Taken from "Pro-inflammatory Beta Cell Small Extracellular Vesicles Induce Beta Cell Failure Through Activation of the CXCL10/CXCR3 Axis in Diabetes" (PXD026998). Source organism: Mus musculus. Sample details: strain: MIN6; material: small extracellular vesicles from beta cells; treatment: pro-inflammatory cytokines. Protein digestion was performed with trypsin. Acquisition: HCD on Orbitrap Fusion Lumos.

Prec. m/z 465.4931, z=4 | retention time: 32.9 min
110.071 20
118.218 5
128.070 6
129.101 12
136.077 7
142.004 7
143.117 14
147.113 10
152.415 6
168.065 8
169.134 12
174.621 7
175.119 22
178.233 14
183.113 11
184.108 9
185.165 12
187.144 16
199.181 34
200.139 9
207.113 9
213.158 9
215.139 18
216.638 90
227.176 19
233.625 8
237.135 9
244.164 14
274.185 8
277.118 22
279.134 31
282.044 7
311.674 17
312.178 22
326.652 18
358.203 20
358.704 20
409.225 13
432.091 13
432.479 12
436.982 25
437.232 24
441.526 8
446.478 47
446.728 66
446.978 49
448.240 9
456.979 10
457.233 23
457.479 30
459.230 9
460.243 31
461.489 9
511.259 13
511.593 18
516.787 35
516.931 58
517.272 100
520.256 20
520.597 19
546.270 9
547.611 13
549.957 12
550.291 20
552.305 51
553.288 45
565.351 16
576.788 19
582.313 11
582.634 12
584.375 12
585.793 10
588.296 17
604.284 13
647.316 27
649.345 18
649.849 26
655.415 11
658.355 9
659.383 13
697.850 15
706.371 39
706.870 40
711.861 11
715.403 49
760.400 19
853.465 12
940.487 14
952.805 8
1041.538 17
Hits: {"NPVHNGHALLMQDTRR": "secure"}
Share of listed intensity explained: 31%
Bonds covered: 10 of 15
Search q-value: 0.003
Protein match: Bifunctional 3'-phosphoadenosine 5'-phosphosulfate synthase 2 (Papss2, O88428)
Residues: 418-433
Organism: Mus musculus
Order not shown by the fragments: G6-H7, L10-D13, T14-R15
Ion assignments:
imm. H 110.071
y1 175.119
a2 184.108
y3++ 216.638
y15++++ 436.982
y15++++ iso1 437.232
y7++ 460.243
y8++ 516.787
y13+++ 516.931
y14+++ 549.957
y14+++ iso1 550.291
y9++ 552.305
y15+++ 582.313
y11++ 649.345
y11++ iso1 649.849
y12-NH3++ 697.850
y12++ 706.371
y12++ iso1 706.870
b9 940.487